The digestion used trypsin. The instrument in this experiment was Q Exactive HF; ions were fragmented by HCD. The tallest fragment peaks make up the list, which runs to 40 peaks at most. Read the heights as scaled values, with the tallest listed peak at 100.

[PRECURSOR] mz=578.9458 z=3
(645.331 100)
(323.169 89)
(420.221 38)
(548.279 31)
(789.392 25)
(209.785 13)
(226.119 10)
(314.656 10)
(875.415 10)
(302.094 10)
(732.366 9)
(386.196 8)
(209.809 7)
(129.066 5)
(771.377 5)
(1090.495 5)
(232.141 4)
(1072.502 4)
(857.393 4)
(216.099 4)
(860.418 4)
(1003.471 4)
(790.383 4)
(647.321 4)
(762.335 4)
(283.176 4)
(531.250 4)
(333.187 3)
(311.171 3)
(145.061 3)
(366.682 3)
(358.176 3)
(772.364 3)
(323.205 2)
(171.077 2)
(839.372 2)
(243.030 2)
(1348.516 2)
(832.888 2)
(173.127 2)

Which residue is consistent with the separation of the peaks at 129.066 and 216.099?
Gap: 87.033 | Match: serine (S) | Residue mass: 87.032

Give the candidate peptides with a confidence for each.
AGSIDKDTSAGSPQSTGR (99%)

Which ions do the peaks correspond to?
129.07: b2; 145.06: internal-GS; 216.10: b3; 226.12: internal-PQ; 232.14: y2; 311.17: b4-H2O; 314.66: y6-NH3^2; 323.17: y6^2; 333.19: y3; 358.18: y7-NH3^2; 366.68: y7^2; 386.20: y8-H2O^2; 420.22: y4; 531.25: y5-NH3; 548.28: y5; 645.33: y6; 732.37: y7; 771.38: y8-H2O; 772.36: y8-NH3; 789.39: y8; 857.39: b9-H2O; 860.42: y9; 875.42: b9; 1003.47: b11; 1072.50: b12-H2O; 1090.50: b12